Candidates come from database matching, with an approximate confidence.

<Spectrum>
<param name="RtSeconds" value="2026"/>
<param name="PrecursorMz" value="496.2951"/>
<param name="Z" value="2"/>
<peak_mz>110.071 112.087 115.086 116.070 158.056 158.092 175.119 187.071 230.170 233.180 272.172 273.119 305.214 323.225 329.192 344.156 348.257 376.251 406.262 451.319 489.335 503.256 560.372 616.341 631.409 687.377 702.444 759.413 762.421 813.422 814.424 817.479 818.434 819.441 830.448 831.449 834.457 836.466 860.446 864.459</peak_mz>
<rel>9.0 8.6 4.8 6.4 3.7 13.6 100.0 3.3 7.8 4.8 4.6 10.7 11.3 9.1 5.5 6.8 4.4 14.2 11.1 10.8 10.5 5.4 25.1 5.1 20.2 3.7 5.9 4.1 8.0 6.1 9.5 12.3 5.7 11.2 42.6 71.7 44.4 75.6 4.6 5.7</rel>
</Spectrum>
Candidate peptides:
#1 [TMTpro]-ALAAADR	99%
Mods: a TMTpro tag on the N-terminus; Calculated mass: 990.5783 Da; Mass error: -2.7 ppm; Bonds covered: 6 of 6; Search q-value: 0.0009; Protein's organism: Homo sapiens
Explained peaks:
112.087 imm. R-NH3
158.092 y(1)-NH3
175.119 y(1)
273.119 y(2)-NH3
305.214 whole tag
344.156 y(3)-NH3
348.257 a(1)
376.251 b(1)
489.335 b(2)
503.256 y(5)
560.372 b(3)
616.341 y(6)
631.409 b(4)
702.444 b(5)
817.479 b(6)

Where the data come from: The biological material was derived from Homo sapiens. Protease for the digest: trypsin. Precursors were fragmented using HCD; instrument: Orbitrap Exploris 480.